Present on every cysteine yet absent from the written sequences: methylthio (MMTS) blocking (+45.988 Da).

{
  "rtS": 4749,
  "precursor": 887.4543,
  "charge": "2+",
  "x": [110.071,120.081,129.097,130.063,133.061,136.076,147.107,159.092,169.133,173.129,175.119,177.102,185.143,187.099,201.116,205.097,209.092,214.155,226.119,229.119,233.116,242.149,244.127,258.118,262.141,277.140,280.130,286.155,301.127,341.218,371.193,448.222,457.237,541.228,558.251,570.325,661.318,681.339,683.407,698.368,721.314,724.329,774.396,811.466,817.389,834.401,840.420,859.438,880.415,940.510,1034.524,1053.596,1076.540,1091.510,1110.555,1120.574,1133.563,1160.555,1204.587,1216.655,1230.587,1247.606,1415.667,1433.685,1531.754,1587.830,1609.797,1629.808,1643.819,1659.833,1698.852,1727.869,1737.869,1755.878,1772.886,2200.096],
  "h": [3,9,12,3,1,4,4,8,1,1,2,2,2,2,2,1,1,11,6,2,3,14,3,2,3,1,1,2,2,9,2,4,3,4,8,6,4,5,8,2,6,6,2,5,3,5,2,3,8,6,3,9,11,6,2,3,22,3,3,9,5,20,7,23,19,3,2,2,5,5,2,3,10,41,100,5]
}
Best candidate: QIVWNGPVGVFEWDK
Posterior probability: 98%
Modified residues: none
Chemical formula: C85H120N20O22
Matched intensity: 32%
Bond coverage: 9 of 14
Annotated peaks: y2 = 262.141, y3 = 448.222, y5 = 724.329, y7 = 880.415, y9 = 1076.540, y10 = 1133.563, y11 = 1247.606, y12 = 1433.685, b2 = 242.149, b3 = 341.218, b6 = 698.368, y2-H2O = 244.127, y11-NH3 = 1230.587, y12-H2O = 1415.667, b6-NH3 = 681.339, b14-H2O = 1609.797, a2 = 214.155, immonium F = 120.081, immonium W = 159.092

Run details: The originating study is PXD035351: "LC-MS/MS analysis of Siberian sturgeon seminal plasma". Origin (species): Acipenser baerii. The sample: material: seminal plasma; treatment: LH-RH injection. Enzyme: trypsin. Acquisition was done on Orbitrap Exploris 480.